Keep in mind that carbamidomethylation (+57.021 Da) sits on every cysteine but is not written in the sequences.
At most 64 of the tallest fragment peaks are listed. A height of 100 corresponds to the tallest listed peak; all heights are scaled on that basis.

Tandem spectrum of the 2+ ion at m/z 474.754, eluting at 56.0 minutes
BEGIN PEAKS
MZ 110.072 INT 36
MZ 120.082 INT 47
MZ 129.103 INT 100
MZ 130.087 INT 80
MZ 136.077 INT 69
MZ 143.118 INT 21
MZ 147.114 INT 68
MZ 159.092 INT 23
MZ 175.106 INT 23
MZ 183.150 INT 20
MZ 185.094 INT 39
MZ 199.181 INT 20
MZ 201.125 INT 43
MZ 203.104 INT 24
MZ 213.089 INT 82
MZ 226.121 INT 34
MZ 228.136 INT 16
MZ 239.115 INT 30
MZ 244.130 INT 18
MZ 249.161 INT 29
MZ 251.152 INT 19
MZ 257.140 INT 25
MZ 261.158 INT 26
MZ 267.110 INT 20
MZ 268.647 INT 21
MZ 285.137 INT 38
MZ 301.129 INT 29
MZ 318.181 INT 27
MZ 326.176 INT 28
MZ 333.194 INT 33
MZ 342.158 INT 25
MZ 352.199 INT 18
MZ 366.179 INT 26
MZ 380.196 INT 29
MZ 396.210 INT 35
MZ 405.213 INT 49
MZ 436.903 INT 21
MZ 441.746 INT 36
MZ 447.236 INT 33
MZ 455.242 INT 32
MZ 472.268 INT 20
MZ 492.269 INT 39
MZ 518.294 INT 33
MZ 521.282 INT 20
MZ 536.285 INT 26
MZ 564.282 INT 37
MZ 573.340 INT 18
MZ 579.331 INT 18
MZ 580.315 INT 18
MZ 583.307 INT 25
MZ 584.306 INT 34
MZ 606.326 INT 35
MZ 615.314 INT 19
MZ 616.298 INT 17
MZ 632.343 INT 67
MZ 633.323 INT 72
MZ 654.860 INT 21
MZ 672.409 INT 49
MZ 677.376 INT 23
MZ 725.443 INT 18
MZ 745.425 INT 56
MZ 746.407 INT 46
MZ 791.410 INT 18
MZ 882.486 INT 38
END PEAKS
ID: TTIWNWK
Confidence in the match: 0.99
Alternatives: none found
Mods: none; Molecular formula: C46H65N11O11; Cleavages seen: 5 of 6; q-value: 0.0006; Measured neutral mass: 947.493 Da; Residues whose order the peaks leave open: none
What each peak is: 129.103 [y1-H2O]; 130.087 [y1-NH3]; 147.114 [y1]; 159.092 [W immonium]; 175.106 [a2]; 185.094 [b2-H2O]; 203.104 [b2]; 333.194 [y2]; 447.236 [y3]; 616.298 [y4-NH3]; 633.323 [y4]; 746.407 [y5]

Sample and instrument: Digestion enzyme: trypsin. The peptide ions were fragmented by HCD; the mass spectrometer was Orbitrap Fusion Lumos.